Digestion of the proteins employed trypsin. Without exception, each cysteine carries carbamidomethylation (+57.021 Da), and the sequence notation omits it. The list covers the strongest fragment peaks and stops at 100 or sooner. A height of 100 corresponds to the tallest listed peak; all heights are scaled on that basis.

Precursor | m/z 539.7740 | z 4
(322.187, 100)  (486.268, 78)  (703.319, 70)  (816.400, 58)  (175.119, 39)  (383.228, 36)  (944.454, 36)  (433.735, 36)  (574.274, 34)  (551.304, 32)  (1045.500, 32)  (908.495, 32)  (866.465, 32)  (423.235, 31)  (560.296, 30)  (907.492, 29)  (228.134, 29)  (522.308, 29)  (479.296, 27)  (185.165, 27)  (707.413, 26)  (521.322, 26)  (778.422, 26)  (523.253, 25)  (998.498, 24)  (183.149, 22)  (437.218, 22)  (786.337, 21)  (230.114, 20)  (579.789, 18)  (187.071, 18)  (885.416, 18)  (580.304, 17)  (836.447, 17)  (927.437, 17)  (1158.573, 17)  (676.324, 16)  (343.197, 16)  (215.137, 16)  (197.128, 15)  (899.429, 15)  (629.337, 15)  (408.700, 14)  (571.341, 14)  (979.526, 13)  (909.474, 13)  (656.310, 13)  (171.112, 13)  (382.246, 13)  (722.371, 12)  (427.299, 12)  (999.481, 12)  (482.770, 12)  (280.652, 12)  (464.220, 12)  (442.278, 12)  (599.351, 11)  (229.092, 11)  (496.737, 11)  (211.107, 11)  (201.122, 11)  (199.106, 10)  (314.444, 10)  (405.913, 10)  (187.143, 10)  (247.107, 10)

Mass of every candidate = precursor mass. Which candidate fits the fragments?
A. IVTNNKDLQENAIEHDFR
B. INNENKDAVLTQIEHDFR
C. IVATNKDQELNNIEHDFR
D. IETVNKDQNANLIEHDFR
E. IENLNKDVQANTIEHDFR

(B)
b and y ions matched in the spectrum: 7 for A, 17 for B, 7 for C, 8 for D and 7 for E.

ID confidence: 99%
Peak assignments: y(2) (322.187) | y(5) (703.319) | y(6) (816.400) | y(1) (175.119) | y(7) (944.454) | y(4) (574.274) | y(8) (1045.500) | b(2) (228.134) | y(8)++ (523.253) | b(9) (998.498) | y(3) (437.218) | y(9)++ (579.789) | y(7)-NH3 (927.437) | y(9) (1158.573) | int. LTQ (343.197) | b(8) (899.429) | y(10)++ (629.337) | y(6)++ (408.700) | y(12)++ (722.371) | y(7)-NH3++ (464.220) | b(2)-NH3 (211.107)